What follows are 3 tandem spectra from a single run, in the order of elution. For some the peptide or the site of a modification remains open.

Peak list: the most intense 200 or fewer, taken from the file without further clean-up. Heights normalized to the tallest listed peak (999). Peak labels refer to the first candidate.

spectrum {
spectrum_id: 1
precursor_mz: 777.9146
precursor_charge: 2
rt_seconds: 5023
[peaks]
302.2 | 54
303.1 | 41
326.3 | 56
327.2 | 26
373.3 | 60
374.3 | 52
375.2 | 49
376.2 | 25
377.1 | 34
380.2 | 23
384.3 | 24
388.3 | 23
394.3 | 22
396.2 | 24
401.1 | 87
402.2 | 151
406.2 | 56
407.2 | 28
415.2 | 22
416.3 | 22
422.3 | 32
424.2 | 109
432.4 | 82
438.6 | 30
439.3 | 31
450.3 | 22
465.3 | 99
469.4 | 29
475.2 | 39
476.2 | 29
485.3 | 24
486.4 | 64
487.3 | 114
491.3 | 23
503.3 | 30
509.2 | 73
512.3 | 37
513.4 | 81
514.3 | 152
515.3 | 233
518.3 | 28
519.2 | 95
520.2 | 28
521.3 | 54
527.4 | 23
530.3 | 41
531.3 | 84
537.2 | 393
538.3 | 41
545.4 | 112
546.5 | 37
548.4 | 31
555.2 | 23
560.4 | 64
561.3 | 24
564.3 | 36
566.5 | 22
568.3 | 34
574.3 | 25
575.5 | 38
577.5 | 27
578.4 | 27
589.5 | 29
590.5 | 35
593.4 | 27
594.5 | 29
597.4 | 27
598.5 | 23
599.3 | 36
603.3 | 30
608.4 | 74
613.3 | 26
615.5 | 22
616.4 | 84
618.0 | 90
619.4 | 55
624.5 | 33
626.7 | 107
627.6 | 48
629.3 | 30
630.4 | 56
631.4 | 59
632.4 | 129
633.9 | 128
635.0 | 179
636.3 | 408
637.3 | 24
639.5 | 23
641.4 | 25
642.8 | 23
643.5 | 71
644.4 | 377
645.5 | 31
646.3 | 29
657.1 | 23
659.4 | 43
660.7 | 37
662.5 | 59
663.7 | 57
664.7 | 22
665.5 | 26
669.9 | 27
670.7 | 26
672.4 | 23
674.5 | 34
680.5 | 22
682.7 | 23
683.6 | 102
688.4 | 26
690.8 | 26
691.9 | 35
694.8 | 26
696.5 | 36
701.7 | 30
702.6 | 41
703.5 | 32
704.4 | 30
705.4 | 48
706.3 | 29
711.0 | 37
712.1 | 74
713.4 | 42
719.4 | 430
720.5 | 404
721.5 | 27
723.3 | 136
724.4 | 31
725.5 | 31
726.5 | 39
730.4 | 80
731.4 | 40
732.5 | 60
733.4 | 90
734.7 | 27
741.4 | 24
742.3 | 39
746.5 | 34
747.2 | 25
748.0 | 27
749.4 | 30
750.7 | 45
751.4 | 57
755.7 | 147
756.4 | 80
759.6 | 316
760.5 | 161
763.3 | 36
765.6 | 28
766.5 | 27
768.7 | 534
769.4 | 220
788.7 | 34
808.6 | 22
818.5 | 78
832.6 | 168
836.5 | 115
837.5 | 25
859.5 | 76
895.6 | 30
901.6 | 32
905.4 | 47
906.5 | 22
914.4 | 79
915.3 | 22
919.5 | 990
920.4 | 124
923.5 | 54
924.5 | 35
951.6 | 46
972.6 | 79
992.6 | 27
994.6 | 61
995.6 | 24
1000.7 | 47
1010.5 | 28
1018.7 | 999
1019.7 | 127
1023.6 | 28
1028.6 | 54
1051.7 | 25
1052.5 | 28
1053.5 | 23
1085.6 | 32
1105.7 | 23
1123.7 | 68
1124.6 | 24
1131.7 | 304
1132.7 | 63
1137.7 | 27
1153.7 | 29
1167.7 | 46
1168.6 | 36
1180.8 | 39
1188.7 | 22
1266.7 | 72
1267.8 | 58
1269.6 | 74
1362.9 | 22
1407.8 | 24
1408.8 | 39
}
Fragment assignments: 396.2 is a5; 424.2 is b5; 432.4 is y4; 519.2 is b6-H2O; 527.4 is y5-H2O; 537.2 is b6; 538.3 is b6 M+1; 545.4 is y5; 546.5 is y5 M+1; 608.4 is a7; 632.4 is y6; 635.0 is y12++; 636.3 is b7; 637.3 is b7 M+1; 719.4 is y7; 723.3 is b8; 724.4 is b8 M+1; 768.7 is p-H2O++; 832.6 is y8; 836.5 is b9; 837.5 is b9 M+1; 901.6 is y9-H2O; 919.5 is y9; 920.4 is y9 M+1; 923.5 is b10; 924.5 is b10 M+1; 1010.5 is b11; 1018.7 is y10; 1019.7 is y10 M+1; 1131.7 is y11; 1132.7 is y11 M+1
Top candidate: N[Deamidated]GGGHIVSISSLGSIR [near certain, 98%]
Elemental formula: C65H111N21O23
Cleavages seen: 9 of 15
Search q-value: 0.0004
Observed mass: 1553.815 Da

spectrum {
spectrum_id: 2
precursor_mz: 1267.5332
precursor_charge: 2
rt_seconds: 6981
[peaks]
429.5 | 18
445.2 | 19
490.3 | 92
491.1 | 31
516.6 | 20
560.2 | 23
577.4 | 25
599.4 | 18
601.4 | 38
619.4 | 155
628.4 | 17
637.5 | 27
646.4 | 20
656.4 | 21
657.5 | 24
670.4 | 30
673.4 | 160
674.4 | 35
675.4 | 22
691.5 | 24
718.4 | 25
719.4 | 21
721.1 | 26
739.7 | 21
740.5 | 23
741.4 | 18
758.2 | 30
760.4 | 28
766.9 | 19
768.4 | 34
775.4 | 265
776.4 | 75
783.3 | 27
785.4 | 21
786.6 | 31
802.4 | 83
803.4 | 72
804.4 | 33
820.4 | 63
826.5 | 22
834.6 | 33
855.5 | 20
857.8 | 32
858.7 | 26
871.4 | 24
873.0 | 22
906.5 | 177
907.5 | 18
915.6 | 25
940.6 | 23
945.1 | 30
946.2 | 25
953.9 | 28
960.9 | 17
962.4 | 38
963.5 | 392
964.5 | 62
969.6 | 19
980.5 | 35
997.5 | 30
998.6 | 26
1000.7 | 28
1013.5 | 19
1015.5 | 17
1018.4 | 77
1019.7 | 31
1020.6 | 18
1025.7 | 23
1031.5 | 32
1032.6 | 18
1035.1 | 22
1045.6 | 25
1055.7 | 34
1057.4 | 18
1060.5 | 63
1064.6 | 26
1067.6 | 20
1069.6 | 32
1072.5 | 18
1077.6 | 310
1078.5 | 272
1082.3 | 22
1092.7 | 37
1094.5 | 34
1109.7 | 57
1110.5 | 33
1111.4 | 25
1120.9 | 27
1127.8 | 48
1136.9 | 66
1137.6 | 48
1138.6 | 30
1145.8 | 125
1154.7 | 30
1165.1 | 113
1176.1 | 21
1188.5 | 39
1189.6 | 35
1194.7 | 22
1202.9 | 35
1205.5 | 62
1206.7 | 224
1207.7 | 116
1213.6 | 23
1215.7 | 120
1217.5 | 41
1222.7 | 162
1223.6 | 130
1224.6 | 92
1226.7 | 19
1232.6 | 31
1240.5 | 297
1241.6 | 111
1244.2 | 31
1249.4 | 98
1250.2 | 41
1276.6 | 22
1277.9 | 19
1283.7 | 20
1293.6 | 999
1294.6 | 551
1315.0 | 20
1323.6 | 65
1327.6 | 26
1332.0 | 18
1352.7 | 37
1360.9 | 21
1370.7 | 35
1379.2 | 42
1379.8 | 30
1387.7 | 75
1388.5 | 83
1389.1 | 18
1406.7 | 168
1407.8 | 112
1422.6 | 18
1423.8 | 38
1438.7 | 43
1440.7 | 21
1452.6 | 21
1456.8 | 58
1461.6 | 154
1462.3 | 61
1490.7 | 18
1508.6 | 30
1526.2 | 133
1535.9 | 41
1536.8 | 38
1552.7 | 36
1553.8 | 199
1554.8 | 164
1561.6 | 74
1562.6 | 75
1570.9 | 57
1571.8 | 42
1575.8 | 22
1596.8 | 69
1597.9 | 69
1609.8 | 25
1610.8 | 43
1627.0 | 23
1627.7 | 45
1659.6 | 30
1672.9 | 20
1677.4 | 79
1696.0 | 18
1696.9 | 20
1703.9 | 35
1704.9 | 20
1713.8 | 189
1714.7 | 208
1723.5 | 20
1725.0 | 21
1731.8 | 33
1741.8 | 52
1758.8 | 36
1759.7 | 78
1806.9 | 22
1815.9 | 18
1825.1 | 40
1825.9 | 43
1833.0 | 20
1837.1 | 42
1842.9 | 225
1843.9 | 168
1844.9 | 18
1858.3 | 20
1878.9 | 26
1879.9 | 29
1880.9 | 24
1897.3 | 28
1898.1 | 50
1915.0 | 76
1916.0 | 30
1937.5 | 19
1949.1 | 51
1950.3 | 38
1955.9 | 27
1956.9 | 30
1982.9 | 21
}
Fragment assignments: 490.3 is y4; 491.1 is y4 M+1; 601.4 is y5-H2O; 619.4 is y5; 673.4 is b6-H2O; 691.5 is b6; 718.4 is y6; 775.4 is y7; 776.4 is y7 M+1; 802.4 is b7-H2O; 820.4 is b7; 906.5 is y8; 907.5 is y8 M+1; 962.4 is b8-H2O; 963.5 is y9; 964.5 is y9 M+1; 980.5 is b8; 1060.5 is y10-NH3; 1077.6 is y10; 1145.8 is y20++; 1206.7 is y11; 1207.7 is y11 M+1; 1222.7 is b10-H2O; 1240.5 is b10; 1241.6 is b10 M+1; 1276.6 is y12-NH3; 1293.6 is y12; 1294.6 is y12 M+1; 1327.6 is b11; 1406.7 is y13; 1407.8 is y13 M+1; 1438.7 is b12-H2O; 1552.7 is b13-H2O; 1553.8 is y14; 1554.8 is y14 M+1; 1609.8 is b14-H2O; 1610.8 is b14-NH3; 1627.7 is b14; 1713.8 is y15; 1714.7 is y15 M+1; 1741.8 is b15-NH3; 1758.8 is b15; 1842.9 is y16; 1843.9 is y16 M+1; 1915.0 is b17; 1916.0 is b17 M+1; 1955.9 is y17; 1956.9 is y17 M+1
Top candidate: ENYGNIEC[Carbamidomethyl]FISENGMGVEGEER isolated at M+1 [near certain, 98%]
Elemental formula: C104H157N29O41S2
Cleavages seen: 15 of 21
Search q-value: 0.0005
Observed mass: 2533.052 Da (M+1 peak)

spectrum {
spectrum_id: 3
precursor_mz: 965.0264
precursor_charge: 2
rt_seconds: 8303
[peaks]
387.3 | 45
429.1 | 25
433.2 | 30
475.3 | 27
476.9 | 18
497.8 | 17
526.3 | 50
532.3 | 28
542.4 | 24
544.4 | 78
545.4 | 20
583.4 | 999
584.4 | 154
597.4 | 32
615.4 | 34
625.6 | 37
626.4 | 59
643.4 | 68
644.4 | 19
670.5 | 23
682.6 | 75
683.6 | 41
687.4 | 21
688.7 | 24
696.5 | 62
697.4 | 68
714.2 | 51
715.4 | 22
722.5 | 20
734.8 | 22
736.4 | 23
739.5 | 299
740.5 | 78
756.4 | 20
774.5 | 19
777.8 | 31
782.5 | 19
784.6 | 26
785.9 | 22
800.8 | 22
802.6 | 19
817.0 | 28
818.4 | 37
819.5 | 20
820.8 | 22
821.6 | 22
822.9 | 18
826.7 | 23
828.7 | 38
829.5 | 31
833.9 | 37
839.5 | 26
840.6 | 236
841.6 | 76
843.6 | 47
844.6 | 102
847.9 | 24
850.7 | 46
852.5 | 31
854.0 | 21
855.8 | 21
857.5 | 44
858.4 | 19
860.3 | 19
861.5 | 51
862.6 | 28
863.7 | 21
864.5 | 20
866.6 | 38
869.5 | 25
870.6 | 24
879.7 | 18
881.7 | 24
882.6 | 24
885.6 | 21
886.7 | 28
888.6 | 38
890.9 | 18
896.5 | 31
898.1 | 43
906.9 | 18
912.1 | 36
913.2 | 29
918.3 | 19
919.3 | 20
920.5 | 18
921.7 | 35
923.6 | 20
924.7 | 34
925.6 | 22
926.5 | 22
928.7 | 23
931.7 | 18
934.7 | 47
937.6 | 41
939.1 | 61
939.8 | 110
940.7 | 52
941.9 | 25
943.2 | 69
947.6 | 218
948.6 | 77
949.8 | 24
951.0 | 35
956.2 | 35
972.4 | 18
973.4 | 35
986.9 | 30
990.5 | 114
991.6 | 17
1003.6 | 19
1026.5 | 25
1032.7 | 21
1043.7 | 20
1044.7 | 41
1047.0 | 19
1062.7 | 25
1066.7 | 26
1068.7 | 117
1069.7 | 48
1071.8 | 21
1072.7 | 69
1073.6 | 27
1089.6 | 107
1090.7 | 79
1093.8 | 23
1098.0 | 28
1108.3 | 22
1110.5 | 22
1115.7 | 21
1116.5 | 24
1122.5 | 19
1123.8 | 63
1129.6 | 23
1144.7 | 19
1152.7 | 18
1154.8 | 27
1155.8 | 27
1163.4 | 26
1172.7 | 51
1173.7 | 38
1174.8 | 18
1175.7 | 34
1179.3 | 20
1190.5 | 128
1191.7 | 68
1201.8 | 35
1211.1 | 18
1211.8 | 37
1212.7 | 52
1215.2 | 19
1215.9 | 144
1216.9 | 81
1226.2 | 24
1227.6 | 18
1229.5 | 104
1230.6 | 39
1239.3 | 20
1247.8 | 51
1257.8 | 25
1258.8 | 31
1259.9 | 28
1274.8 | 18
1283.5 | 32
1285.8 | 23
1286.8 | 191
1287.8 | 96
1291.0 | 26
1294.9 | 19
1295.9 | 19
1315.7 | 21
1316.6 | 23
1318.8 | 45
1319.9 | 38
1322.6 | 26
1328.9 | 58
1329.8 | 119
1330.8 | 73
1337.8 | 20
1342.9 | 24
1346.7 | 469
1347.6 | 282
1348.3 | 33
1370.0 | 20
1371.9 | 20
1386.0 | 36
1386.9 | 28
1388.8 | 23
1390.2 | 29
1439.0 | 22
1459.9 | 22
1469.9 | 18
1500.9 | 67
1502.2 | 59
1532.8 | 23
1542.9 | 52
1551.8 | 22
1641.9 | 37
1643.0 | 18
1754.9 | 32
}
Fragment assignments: 387.3 is y3; 526.3 is b6-H2O; 544.4 is b6; 545.4 is b6 M+1; 583.4 is y5; 584.4 is y5 M+1; 615.4 is a7; 643.4 is b7; 644.4 is b7 M+1; 682.6 is y6; 683.6 is y6 M+1; 696.5 is b8-H2O; 739.5 is y7; 740.5 is y7 M+1; 840.6 is y8; 841.6 is y8 M+1; 843.6 is b9-H2O; 861.5 is b9; 862.6 is b9 M+1; 921.7 is y9-H2O; 939.8 is y9; 940.7 is y9 M+1; 990.5 is b10; 991.6 is b10 M+1; 1068.7 is y10; 1069.7 is y10 M+1; 1089.6 is b11; 1090.7 is b11 M+1; 1172.7 is b12-H2O; 1173.7 is b12-H2O M+1; 1190.5 is b12; 1191.7 is b12 M+1; 1215.9 is y11; 1216.9 is y11 M+1; 1229.5 is b13-H2O; 1230.6 is b13-H2O M+1; 1286.8 is y12; 1287.8 is y12 M+1; 1346.7 is b14; 1347.6 is b14 M+1; 1386.0 is y13; 1386.9 is y13 M+1; 1500.9 is y14; 1542.9 is b16; 1641.9 is b17; 1643.0 is b17 M+1; 1754.9 is b18
Top candidate: [Carbamidomethyl]-TGGGVDVAFEVTGVPVVLR [likely, 65%] / something unlisted [long shot, 35%]
Observed mass: 1928.038 Da

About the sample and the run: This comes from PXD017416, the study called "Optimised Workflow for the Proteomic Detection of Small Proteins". Sample organism: Bacillus subtilis subsp. subtilis str. 168. The sample: strain: 168 trp+; material: cells; extract: trypsin digest; method: LTQ Orbitrap Elite, CID. The enzyme used for digestion was trypsin. The spectra were recorded with CID fragmentation. Fragment masses are of low resolution, good to about 0.5 m/z.